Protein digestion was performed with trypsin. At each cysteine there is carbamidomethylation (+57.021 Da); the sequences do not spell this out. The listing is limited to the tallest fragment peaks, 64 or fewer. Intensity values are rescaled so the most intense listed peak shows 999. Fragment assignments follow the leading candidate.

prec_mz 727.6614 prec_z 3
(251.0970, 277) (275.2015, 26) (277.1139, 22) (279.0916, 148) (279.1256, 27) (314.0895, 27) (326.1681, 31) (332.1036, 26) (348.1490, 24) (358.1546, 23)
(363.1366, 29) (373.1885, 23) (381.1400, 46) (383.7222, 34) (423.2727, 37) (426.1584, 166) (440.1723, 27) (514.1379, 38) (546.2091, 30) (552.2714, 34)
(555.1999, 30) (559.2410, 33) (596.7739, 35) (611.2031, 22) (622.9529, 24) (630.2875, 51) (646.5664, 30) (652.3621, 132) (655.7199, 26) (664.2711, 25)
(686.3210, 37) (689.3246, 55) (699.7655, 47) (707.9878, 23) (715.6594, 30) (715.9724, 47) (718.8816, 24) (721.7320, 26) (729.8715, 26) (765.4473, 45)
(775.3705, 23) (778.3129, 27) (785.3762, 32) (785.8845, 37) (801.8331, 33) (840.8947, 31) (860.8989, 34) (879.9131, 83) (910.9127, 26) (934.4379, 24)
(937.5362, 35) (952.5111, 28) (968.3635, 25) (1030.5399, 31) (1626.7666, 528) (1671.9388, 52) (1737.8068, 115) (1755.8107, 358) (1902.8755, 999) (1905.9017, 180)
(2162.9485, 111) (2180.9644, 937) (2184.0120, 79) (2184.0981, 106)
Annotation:
* 652.3621 = y(5)
* 765.4473 = y(6)
* 937.5362 = y(8)
* 785.3762 = y(13)^2
* 1626.7666 = y(14)
* 1755.8107 = y(15)
* 1902.8755 = y(16)
* 279.0916 = b(2)
* 426.1584 = b(3)
* 555.1999 = b(4)
* 1737.8068 = y(15)-18
* 699.7655 = b(12)-18^2
* 2180.9644 = precursor
* 277.1139 = int FE
* 785.8845 = y(13)^2 13C
Match: DYFEGNCDKDTAIETFKK, probability 90%
Mods: only the fixed ones
Molecular formula: C95H141N23O34S
Calculated monoisotopic mass: 2179.9732 Da
Error: -5.0 ppm
Backbone bonds with an ion: 7 of 17
Neutral mass: 2179.962 Da
Order not fixed by the main ion series: D1-Y2, N6-D10, T11-A12, E14-K18